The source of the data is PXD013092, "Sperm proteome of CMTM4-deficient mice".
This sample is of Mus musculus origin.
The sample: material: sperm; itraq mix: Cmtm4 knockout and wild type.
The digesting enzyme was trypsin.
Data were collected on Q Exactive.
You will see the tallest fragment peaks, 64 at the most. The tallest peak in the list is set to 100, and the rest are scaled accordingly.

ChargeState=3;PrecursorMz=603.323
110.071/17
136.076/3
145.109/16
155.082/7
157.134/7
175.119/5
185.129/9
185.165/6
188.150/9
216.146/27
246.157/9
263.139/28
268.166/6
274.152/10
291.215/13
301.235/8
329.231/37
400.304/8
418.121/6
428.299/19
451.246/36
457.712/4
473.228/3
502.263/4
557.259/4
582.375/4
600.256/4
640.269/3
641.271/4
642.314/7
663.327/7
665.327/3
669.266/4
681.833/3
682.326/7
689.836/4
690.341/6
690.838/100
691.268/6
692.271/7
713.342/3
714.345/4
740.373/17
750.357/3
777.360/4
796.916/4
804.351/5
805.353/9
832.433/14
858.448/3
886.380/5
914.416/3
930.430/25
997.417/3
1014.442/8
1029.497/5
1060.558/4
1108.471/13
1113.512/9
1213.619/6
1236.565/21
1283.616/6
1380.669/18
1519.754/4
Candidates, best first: none found